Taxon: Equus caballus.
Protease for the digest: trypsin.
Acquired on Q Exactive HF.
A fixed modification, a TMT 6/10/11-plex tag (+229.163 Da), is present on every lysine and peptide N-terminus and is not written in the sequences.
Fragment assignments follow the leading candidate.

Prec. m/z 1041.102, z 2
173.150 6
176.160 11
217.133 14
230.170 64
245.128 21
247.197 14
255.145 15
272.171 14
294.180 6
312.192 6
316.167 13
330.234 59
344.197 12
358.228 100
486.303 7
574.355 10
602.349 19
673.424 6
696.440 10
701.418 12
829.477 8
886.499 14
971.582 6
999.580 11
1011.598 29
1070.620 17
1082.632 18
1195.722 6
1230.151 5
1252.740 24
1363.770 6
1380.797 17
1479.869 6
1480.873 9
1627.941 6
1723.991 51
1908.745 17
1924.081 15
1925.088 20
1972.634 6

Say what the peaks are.
217.133: internal PF-CO, 230.170: tag ion, 245.128: internal PF, 255.145: y2-NH3, 272.171: y2, 294.180: internal PIT-H2O, 312.192: internal PIT, 316.167: internal APF, 330.234: a1, 344.197: internal PFV, 358.228: b1, 486.303: y4, 574.355: a3, 602.349: b3, 673.424: a4, 696.440: y6, 701.418: b4, 829.477: b5, 886.499: b6, 971.582: a7, 999.580: b7, 1011.598: y9, 1070.620: b8, 1082.632: y10, 1195.722: y11, 1252.740: y12, 1363.770: y13-NH3, 1380.797: y13, 1479.869: y14, 1480.873: y14 M+1, 1723.991: y16

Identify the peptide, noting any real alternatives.
QPFVQGLAPFAPITLPR (confidence 99%)

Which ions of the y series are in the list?
y2, y4, y6, y9, y10, y11, y12, y13, y14 and y16.